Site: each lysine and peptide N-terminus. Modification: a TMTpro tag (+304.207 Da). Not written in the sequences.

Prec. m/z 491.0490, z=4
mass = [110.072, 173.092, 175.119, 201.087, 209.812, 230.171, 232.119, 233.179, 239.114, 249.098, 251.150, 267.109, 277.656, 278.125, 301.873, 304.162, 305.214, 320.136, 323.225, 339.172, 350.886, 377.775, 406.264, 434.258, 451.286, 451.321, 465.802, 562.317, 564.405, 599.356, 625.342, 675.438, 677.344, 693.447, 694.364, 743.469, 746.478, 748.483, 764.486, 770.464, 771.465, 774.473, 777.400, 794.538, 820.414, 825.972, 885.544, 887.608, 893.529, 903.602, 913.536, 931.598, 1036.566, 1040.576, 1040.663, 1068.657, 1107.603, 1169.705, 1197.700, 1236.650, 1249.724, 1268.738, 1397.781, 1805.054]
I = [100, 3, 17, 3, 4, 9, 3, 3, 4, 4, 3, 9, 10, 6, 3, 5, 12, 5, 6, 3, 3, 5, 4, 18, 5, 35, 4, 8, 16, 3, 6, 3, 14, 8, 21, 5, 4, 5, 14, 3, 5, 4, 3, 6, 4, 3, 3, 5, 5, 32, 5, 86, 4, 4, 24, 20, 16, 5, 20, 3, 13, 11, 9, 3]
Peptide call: KGHHEAEIK
Confidence: uncertain, 55%
Next best: KGHHEAELK - uncertain, 45%
The I/L forms fit the peaks equally well.
Precursor neutral mass: 1960.167 Da
Fragment ions, assuming the first: 451.321 = y1+ | 564.405 = y2+ | 693.447 = y3+ | 764.486 = y4+ | 893.529 = y5+ | 794.538 = b2+ | 931.598 = b3+ | 1068.657 = b4+ | 1197.700 = b5+ | 599.356 = b5++ | 1268.738 = b6+ | 1397.781 = b7+ | 675.438 = y3-H2O+ | 746.478 = y4-H2O+ | 903.602 = a3+ | 1040.663 = a4+ | 1169.705 = a5+ | 173.092 = internal EA-CO | 201.087 = internal EA | 239.114 = internal HE-CO | 249.098 = internal HE-H2O | 267.109 = internal HE | 110.072 = imm(H) | 305.214 = intact tag

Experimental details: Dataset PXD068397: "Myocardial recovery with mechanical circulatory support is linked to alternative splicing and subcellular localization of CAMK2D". The sample was prepared from Homo sapiens. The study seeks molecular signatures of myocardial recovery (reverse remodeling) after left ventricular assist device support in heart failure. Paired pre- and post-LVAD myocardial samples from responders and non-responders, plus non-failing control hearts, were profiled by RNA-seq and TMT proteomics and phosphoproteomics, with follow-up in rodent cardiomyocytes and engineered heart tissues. Peptides were generated by digestion with trypsin. The peptides were measured on Q Exactive HF-X. Fragment m/z values are singly charged equivalents where a charge could be assigned, and as recorded otherwise.